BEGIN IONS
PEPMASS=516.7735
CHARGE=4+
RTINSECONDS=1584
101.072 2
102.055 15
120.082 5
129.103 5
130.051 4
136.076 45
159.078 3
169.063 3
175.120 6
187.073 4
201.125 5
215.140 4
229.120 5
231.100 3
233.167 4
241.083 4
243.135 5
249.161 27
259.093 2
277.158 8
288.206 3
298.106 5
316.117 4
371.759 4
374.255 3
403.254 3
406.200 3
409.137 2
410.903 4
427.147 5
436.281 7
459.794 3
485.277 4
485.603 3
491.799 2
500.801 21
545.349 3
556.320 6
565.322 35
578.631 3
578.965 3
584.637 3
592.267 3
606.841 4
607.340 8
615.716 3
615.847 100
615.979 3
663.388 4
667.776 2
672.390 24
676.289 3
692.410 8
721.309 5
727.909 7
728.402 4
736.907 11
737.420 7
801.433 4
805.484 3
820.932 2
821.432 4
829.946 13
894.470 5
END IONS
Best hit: YLEGEELTEEEIKRGIR (prob. 0.99)
Mods: none; Molecular formula: C89H146N24O32; Mass error: +5.5 ppm; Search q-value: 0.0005
Explained peaks:
mz,ion
102.055,immonium E
136.076,immonium Y
159.078,EG-CO internal
169.063,EG-H2O internal
175.120,y1
187.073,EG internal
215.140,LT internal
231.100,TE internal
241.083,EE-H2O internal
243.135,LE internal
249.161,a2
259.093,EE internal
277.158,b2
288.206,y2
298.106,EGE-H2O internal
316.117,EGE internal
371.759,y6^2
406.200,b3
410.903,y10^3
436.281,y7^2
491.799,y8-H2O^2
500.801,y8^2
556.320,y9-H2O^2
565.322,y9^2
592.267,b5
606.841,y10-H2O^2
607.340,y10-NH3^2
615.847,y10^2
663.388,y11-H2O^2
672.390,y11^2
721.309,b6
727.909,y12-H2O^2
728.402,y12-NH3^2
736.907,y12^2
801.433,y13^2
820.932,y14-H2O^2
821.432,y14-NH3^2
829.946,y14^2
894.470,y15^2

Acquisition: The sample was sourced from Desulfofundulus sp. TPOSR. Recorded for this sample: strain: TPOSR (DSM 110707); genome: GCF_011393055.1; material: cells; time: mid-exponential phase. Digestion protease: trypsin. Setup: Orbitrap Exploris 480, HCD.